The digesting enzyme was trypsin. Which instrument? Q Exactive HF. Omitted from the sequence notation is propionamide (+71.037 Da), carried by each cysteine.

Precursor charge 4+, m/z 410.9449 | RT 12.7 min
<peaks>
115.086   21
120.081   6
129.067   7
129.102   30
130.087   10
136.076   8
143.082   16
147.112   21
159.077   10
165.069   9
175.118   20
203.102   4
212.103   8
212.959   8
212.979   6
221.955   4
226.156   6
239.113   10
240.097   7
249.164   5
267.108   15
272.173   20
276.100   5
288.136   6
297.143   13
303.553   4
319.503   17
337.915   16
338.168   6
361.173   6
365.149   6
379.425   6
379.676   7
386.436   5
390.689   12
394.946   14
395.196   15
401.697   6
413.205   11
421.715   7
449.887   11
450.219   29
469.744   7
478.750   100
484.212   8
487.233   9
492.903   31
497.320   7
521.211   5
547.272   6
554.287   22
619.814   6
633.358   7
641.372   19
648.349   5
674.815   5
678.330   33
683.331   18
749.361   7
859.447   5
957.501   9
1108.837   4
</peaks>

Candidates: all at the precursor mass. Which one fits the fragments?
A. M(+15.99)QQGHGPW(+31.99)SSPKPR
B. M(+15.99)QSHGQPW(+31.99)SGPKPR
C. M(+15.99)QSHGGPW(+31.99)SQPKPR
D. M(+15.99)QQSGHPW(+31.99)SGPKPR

Select D (M(+15.99)QQSGHPW(+31.99)SGPKPR).

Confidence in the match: 90%
Fragment assignments: {"175.118": "y1", "212.103": "b2-CH4SO", "249.164": "y4++", "272.173": "y2", "276.100": "b2", "319.503": "y8+++", "394.946": "prec-CH4SO++++", "395.196": "prec-CH4SO++++ isotope", "413.205": "y11+++", "421.715": "y7-NH3++", "469.744": "y8-H2O++", "478.750": "y8++", "484.212": "b5-CH4SO", "497.320": "y4", "547.272": "y9++", "641.372": "y6", "674.815": "y12-NH3++", "683.331": "y12++", "859.447": "y7"}